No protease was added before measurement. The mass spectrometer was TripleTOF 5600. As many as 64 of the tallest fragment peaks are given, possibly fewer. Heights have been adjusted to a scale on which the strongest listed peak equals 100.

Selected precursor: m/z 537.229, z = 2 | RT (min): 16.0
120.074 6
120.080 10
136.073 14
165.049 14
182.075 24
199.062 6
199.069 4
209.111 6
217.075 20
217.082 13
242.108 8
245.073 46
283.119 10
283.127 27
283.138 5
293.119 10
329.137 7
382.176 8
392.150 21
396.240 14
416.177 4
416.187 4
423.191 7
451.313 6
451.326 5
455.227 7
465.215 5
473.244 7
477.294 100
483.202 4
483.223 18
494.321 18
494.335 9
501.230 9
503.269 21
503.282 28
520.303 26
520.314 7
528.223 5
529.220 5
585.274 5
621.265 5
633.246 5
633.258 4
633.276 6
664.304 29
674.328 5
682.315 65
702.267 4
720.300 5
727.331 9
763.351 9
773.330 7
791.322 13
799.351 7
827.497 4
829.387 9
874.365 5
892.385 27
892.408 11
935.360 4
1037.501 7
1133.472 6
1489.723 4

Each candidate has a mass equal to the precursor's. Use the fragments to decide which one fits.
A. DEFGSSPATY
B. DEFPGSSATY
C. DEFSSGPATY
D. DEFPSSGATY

Chosen: B (DEFPGSSATY). Matched b and y fragment ions: 9 for A, 12 for B, 9 for C and 10 for D.

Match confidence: 99%
Peak labels:
182.075 y1
283.127 y2
528.223 y5
585.274 y6
682.315 y7
829.387 y8
245.073 b2
392.150 b3
633.246 b6
720.300 b7
791.322 b8
892.385 b9
423.191 y4-H2O
664.304 y7-H2O
702.267 b7-H2O
773.330 b8-H2O
874.365 b9-H2O
217.082 a2
501.230 int. PGSSAT
120.080 Imm-F
136.073 Imm-Y